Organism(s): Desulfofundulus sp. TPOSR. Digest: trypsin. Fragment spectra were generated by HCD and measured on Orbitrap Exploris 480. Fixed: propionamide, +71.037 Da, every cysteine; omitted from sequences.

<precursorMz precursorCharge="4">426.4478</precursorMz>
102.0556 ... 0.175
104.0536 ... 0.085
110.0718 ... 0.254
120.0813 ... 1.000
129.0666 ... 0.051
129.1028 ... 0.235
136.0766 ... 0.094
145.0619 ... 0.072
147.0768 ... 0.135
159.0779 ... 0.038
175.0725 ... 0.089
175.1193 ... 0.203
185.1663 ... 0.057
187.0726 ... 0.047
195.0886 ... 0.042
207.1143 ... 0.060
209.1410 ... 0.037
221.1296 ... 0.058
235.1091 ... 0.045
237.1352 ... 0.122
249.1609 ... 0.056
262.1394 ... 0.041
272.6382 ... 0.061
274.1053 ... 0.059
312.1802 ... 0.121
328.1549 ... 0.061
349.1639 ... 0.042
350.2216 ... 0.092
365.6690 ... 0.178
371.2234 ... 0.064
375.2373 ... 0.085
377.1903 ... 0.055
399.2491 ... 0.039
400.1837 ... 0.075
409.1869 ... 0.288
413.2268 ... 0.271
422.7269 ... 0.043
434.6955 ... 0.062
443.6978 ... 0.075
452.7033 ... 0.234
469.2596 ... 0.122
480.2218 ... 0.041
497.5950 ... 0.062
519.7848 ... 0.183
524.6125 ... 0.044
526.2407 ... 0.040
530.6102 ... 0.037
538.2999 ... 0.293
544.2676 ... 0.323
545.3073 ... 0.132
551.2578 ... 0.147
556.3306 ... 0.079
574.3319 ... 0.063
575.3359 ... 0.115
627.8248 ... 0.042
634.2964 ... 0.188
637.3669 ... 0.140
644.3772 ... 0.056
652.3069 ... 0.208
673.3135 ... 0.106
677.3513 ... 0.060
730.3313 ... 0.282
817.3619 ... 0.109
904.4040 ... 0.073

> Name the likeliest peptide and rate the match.
DGIHGATFSSGEMTHR (confidence 0.99)

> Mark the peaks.
175.1193: y1
312.1802: y2
413.2268: y3
207.1143: y3(2+)
544.2676: y4
272.6382: y4(2+)
673.3135: y5
730.3313: y6
365.6690: y6(2+)
817.3619: y7
409.1869: y7(2+)
904.4040: y8
452.7033: y8(2+)
526.2407: y9(2+)
480.2218: b5
551.2578: b6
652.3069: b7
328.1549: y5-H2O(2+)
634.2964: b7-H2O
434.6955: b9-H2O(2+)
145.0619: a2
129.0666: int(GA)
147.0768: int(SS-CO)
159.0779: int(GE-CO)
175.0725: int(SS)
187.0726: int(GE)
195.0886: int(HG)
235.1091: int(FS)
274.1053: int(SGE)
102.0556: immonium E
104.0536: immonium M
110.0718: immonium H
120.0813: immonium F

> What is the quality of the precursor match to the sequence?
The error is +5.4 ppm, given a calculated m/z of 426.4455.

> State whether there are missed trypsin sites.
None.

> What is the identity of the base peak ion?
The m/z 120.0813 peak is immonium F, meaning the immonium ion of phenylalanine.